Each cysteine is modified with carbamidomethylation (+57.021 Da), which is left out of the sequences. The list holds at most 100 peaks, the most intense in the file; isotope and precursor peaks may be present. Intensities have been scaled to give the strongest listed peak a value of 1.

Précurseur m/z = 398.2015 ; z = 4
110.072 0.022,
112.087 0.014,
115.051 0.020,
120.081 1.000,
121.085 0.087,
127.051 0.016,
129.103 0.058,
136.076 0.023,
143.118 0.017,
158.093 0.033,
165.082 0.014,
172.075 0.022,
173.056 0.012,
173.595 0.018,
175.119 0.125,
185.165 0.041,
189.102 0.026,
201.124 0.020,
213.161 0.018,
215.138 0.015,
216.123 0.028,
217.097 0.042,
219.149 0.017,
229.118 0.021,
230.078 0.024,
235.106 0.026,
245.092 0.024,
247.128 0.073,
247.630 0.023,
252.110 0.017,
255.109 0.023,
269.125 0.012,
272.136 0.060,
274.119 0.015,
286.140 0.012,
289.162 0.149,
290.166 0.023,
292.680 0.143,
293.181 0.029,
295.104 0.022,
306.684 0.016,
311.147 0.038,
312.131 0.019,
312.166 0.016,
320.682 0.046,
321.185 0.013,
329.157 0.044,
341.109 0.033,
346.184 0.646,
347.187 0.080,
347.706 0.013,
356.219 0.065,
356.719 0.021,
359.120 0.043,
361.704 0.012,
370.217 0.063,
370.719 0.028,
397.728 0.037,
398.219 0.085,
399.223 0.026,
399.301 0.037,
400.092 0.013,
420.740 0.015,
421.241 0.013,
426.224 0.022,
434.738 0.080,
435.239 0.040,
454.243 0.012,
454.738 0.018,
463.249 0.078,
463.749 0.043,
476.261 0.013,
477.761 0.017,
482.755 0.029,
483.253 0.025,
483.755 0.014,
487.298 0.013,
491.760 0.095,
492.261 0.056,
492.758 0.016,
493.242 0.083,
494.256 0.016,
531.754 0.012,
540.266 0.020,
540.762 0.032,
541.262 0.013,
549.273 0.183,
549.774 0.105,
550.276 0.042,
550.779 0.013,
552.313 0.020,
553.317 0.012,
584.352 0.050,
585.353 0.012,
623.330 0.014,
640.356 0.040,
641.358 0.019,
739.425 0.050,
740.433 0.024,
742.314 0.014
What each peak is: imm H 110.072; imm R-NH3 112.087; internal GG 115.051; imm F 120.081; imm F M+1 121.085; y1-NH3 158.093; y3-NH3++ 165.082; internal GD 173.056; y3++ 173.595; y1 175.119; internal VE-CO 201.124; internal VE 229.118; internal GGD 230.078; y4++ 247.128; y4++ M+1 247.630; internal NH 252.110; y2-NH3 272.136; internal VEG 286.140; y2 289.162; y2 M+1 290.166; b5-NH3++ 312.166; b5++ 320.682; b5++ M+1 321.185; y3-NH3 329.157; y3 346.184; y3 M+1 347.187; internal EGGD 359.120; b6-NH3++ 361.704; b6++ 370.217; b6++ M+1 370.719; b7-NH3++ 426.224; b7++ 434.738; b7++ M+1 435.239; b8-H2O++ 454.243; b8-NH3++ 454.738; b8++ 463.249; b8++ M+1 463.749; b4-NH3 476.261; b9-H2O++ 482.755; b9-H2O++ M+1 483.253; b9-H2O++ M+2 483.755; b9++ 491.760; b9++ M+1 492.261; b9++ M+2 492.758; b10-H2O++ 540.266; b10-NH3++ 540.762; b10-NH3++ M+1 541.262; b10++ 549.273; b10++ M+1 549.774; b10++ M+2 550.276; b10++ M+3 550.779; b5-NH3 623.330; b5 640.356; b5 M+1 641.358; b6 739.425; b6 M+1 740.433
Call: KLNHFVEGGDFGNR, 99%
Modified residues: none
Formula: C70H104N22O21
Precursor error: +1.4 ppm
Intensity explained: 75%
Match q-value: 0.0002
Measured neutral mass: 1588.777 Da
Stretches of unproven order: K1-F5

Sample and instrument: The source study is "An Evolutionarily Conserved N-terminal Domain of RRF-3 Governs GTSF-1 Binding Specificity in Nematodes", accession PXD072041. Species in the dataset: Caenorhabditis briggsae and Pristionchus pacificus. Experimental condition: material: whole animals (gravid adults); genotype: wild type; treatment: IgG control (rabbit IgG); time: adult; extract: immunoprecipitation. Protein digestion was performed with trypsin. Fragmentation was carried out by HCD, with Q Exactive Plus as the instrument.